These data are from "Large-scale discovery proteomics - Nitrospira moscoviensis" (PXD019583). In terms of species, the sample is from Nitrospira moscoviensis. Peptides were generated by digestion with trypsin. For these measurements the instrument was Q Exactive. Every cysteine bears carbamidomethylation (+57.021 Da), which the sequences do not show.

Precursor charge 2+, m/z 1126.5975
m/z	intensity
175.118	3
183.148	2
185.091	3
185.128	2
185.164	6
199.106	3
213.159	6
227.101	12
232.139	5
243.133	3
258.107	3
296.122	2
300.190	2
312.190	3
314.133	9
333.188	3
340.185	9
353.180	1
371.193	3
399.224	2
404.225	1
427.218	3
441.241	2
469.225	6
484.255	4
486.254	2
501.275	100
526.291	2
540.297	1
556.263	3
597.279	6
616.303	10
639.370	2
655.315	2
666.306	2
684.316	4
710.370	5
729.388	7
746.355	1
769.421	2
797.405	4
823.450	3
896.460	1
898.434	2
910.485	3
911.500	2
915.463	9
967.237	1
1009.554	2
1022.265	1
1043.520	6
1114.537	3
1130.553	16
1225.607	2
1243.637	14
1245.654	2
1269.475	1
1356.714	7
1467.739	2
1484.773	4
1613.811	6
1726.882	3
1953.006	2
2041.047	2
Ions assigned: y1 (175.118) | SP internal (185.091) | a2 (185.164) | PE-CO internal (199.106) | b2 (213.159) | PE internal (227.101) | y2 (232.139) | EI internal (243.133) | EQ internal (258.107) | SPE-H2O internal (296.122) | b3 (300.190) | SPE internal (314.133) | y3 (333.188) | PEI internal (340.185) | IEQ-H2O internal (353.180) | IEQ internal (371.193) | y4 (404.225) | SPEI internal (427.218) | PEIE internal (469.225) | y5-NH3 (484.255) | y5 (501.275) | b5 (526.291) | y6 (616.303) | b6 (639.370) | PEIEQL internal (710.370) | y7 (729.388) | b8 (896.460) | y8-NH3 (898.434) | y8 (915.463) | b9 (1009.554) | y9 (1043.520) | y10 (1130.553) | y11-H2O (1225.607) | y11 (1243.637) | y12 (1356.714) | y13-NH3 (1467.739) | y13 (1484.773) | y14 (1613.811) | y15 (1726.882) | y17 (1953.006)
First choice: LVSPEIEQLLSQWIDPATGR 0.99
Calculated monoisotopic mass: 2251.1848 Da | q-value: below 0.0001 | Protein: Metal-dependent carboxypeptidase (NITMOv2_0918, A0A0K2G9S9) | Location: 58-77 | Species: Nitrospira moscoviensis | Residues whose order the peaks leave open: L1-V2, P4-E5